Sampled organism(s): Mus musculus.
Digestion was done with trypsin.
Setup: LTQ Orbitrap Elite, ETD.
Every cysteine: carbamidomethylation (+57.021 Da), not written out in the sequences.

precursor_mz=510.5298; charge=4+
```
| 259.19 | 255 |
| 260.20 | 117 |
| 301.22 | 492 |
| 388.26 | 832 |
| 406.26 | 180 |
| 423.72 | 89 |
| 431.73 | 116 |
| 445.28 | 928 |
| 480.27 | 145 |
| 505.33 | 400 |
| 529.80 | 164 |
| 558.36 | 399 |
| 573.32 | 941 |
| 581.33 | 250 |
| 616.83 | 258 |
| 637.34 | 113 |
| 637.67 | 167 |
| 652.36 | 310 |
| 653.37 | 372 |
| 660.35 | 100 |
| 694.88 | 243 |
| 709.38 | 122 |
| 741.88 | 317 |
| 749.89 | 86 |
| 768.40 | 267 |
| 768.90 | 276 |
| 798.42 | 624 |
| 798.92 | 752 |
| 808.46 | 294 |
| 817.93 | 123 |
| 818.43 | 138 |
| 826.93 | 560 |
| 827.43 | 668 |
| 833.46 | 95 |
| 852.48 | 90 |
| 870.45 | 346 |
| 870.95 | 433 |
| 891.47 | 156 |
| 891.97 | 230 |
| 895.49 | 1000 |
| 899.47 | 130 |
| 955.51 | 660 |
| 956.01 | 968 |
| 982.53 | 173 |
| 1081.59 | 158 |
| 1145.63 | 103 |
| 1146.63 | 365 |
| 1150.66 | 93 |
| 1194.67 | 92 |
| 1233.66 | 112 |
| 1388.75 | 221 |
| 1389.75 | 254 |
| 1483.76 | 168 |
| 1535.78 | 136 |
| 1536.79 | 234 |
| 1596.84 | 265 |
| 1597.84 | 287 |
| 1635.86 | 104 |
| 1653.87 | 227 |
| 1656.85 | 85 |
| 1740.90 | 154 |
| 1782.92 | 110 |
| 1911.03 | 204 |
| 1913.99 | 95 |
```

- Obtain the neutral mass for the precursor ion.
  (m/z − 1.00728) × 4 = 2038.090 Da.

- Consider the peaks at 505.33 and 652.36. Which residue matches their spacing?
  Difference 147.03, in line with methionine (M) with oxidation (residue mass 147.04).

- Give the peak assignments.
  * 259.19 = z2+ +KK
* 406.26 = z3+ +F
* 505.33 = z4+ +V
* 652.36 = z5+ +M[Oxidation]
* 709.38 = z6+ +G
* 423.72 = z7++ +H
* 480.27 = z8++ +L
* 529.80 = z9++ +V
* 1145.63 = z10+ +S
* 573.32 = z10++
* 616.83 = z11++ +S
* 660.35 = z12++ +S
* 741.88 = z13++ +Y
* 798.42 = z14++ +I
* 826.93 = z15++ +G
* 870.45 = z16++ +S
* 301.22 = c3+ +ILG
* 388.26 = c4+ +S
* 445.28 = c5+ +G
* 558.36 = c6+ +I
* 808.46 = c8+ +YS
* 895.49 = c9+ +S
* 982.53 = c10+ +S
* 1081.59 = c11+ +V
* 1194.67 = c12+ +L
* 1388.75 = c14+ +HG
* 694.88 = c14++
* 1535.78 = c15+ +M[Oxidation]
* 768.40 = c15++
* 817.93 = c16++ +V
* 891.47 = c17++ +F
* 955.51 = c18++ +K
* 260.20 = z2+H+
* 653.37 = z5+H+
* 1146.63 = z10+H+
* 1233.66 = z11+H+
* 1483.76 = z13+H+
* 1596.84 = z14+H+
* 1653.87 = z15+H+
* 1740.90 = z16+H+
* 768.90 = c15++ iso1
* 798.92 = z14++ iso1
* 818.43 = c16++ iso1
* 827.43 = z15++ iso1
* 870.95 = z16++ iso1
* 891.97 = c17++ iso1
* 956.01 = c18++ iso1
* 1389.75 = c14+ iso1
* 1536.79 = c15+ iso1
* 1597.84 = z14+H+ iso1

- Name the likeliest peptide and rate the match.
  ILGSGIYSSSVLHGM[Oxidation]VFKK (secure)

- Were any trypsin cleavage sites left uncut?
  1 (after K18).

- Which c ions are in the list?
  c3, c4, c5, c6, c8, c9, c10, c11, c12, c14, c15, c16, c17 and c18.

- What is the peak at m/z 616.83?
  Ion z11++ is the peak at m/z 616.83: the last 11 residues (SSVLHGMVFKK), charge 2+.